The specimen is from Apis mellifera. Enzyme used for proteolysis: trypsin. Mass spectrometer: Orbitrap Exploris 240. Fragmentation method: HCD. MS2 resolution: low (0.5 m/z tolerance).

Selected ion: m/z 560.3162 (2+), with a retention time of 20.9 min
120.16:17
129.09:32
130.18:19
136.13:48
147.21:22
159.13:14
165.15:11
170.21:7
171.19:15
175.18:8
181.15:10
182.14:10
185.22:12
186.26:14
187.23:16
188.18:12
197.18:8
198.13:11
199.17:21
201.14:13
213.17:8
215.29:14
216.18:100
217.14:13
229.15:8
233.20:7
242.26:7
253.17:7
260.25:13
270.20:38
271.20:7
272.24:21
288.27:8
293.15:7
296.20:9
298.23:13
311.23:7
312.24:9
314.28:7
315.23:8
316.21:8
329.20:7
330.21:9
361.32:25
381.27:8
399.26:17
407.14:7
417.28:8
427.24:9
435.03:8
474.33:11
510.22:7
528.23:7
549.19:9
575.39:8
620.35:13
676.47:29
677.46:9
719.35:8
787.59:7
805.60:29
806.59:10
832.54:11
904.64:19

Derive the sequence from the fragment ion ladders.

Precursor (2+) at m/z 560.3162: neutral mass 1118.618 Da.

y series, reading in from the C-terminus, initial value water plus a proton (19.018):
y1 147.21: +128.19 = K/Q
y2 260.25: +113.04 = L/I
y3 361.32: +101.07 = T
y4 474.33: +113.01 = L/I
y5 575.39: +101.06 = T
y6 676.47: +101.08 = T
y7 805.60: +129.13 = E
y8 904.64: +99.04 = V
From the last y ion to the whole peptide (MH+): 214.99 = a mass that would fit K/Q + S, or N + T

We read the b series from the N-terminus, starting from a proton (1.007):
b2 216.18: +215.17 = a mass that would fit K/Q + S, or N + T
b3 315.23: +99.05 = V

Result: {215.17}VETTLTL(K/Q), incomplete where a mass is shown. Each L may be isoleucine.

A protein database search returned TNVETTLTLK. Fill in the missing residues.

215.17 = TN (calculated 215.091)
Peptide mass: 1118.618 Da (calculated).

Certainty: very strong
Ion assignments: y1 147.21, y2 260.25, y3 361.32, y4 474.33, y5 575.39, y5²⁺ 288.27, y6 676.47, y7 805.60, y8 904.64, b2 216.18, b3 315.23, y1-H2O 129.09, y2-H2O 242.26, y7-H2O 787.59, b2-H2O 198.13, b2-NH3 199.17, b3-NH3 298.23, b4-NH3 427.24, b5-NH3 528.23, a8 832.54, y6+i 677.46, y7+i 806.59